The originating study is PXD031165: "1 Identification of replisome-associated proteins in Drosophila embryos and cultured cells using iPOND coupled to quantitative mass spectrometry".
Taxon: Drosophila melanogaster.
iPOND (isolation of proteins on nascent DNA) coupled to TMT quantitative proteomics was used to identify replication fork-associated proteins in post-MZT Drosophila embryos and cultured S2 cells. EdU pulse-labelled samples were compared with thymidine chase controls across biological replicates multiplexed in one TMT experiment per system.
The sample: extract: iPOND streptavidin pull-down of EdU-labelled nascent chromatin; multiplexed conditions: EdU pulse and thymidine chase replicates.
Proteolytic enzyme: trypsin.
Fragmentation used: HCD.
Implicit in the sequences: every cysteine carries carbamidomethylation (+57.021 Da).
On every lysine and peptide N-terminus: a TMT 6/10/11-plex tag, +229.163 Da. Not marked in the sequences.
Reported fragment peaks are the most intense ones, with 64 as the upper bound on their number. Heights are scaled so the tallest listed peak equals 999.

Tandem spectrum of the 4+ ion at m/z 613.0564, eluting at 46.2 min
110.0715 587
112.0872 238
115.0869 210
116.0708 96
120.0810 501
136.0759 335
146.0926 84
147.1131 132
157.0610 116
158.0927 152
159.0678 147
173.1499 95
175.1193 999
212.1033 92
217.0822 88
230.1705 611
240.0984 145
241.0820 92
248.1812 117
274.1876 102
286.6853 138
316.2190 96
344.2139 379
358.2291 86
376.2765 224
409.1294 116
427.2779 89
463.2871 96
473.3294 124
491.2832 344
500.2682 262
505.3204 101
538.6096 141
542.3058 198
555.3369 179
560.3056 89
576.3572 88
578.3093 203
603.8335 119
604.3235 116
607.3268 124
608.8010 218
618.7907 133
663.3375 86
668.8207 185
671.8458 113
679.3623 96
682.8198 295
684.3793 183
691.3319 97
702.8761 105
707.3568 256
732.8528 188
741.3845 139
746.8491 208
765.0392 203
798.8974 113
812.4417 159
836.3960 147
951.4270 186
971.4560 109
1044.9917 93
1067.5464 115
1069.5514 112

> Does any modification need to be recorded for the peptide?
No, there is none to report.

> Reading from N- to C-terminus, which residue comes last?
Arginine [R].

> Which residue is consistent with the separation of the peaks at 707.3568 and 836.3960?
With a residue mass of 129.0426, glutamate (E) matches the gap of 129.0392.

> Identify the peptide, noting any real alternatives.
NFSEEDREQQQQEQLRR [very high]

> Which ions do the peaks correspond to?
175.1193 y1
230.1705 whole tag
120.0810 imm(F)
344.2139 b1
491.2832 b2
682.8198 b9++
500.2682 y11+++
707.3568 b4
112.0872 imm(R-NH3)
608.8010 precursor-NH3++++
746.8491 b10++
578.3093 b3
951.4270 b6
684.3793 y5-NH3
555.3369 y4-NH3
812.4417 y6-NH3
158.0927 y1-NH3
836.3960 b5
538.6096 y12+++
741.3845 y11-NH3++
286.6853 y4++
618.7907 b8++
607.3268 y9++
671.8458 y10++
798.8974 y12-NH3++
971.4560 y15-NH3++
463.2871 a2
679.3623 a4
316.2190 a1
1044.9917 y16-NH3++
560.3056 b3-H2O
427.2779 y3-NH3
217.0822 int. SE
663.3375 y10-NH3++

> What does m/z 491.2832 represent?
It is b2 at m/z 491.2832: the first 2 residues (NF), charge 1+.

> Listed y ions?
y1, y4, y9, y10, y11 and y12.

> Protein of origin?
Glutactin (Glt, P33438), residues 810 to 826.